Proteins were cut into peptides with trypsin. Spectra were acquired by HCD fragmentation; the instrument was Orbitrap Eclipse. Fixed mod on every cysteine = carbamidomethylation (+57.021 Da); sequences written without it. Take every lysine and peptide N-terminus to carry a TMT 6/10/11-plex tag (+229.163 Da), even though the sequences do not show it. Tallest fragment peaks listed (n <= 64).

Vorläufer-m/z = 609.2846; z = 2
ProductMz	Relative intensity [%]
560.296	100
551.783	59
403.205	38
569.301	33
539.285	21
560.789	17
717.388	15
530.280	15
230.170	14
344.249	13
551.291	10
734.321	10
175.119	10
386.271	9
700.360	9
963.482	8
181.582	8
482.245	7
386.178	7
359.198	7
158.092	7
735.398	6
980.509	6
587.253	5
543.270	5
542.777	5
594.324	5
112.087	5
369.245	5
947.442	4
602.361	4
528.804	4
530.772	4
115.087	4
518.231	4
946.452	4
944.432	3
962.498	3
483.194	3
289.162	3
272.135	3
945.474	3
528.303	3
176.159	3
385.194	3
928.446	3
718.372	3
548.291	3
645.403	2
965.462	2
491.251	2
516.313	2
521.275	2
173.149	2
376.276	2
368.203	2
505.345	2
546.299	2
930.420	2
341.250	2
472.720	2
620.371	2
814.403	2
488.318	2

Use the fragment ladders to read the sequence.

Neutral mass 1216.555 Da (precursor m/z 609.2846, 2+).

Here is the y series, read from the C-terminus and starting from water plus a proton (19.018):
y1 175.119: +156.101 = R
y? 289.162: +114.043 = perhaps N, or G + G
y? 403.205: +114.043 = N
y? 518.231: +115.026 = D
From the last y ion up to MH+: 699.33 = residues left unassigned

Partial sequence: {699.33}DN{114.043}R.

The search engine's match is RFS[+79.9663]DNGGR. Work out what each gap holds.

699.33 Da is [+229.1629]-RFS[+79.9663], whose residues add up to 699.331.
114.043 Da is GG, whose residues add up to 114.043.
Its calculated mass is 1216.555 Da, and the precursor gives 1216.555.

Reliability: high
Peaks accounted for: imm R-NH3 = 112.087; y(1)-NH3 = 158.092; y(1) = 175.119; intact tag = 230.170; y(3)-NH3 = 272.135; y(3) = 289.162; b(4)-H3PO4++ = 359.198; y(4)-H2O = 385.194; y(4)-NH3 = 386.178; b(1) = 386.271; y(4) = 403.205; a(2) = 505.345; b(2)-NH3 = 516.313; y(5) = 518.231; precursor-H3PO4++ = 560.296; y(6)-H3PO4 = 587.253; b(3)-H3PO4 = 602.361; b(4)-H3PO4 = 717.388; y(7)-H3PO4 = 734.321; b(7)-H3PO4 = 945.474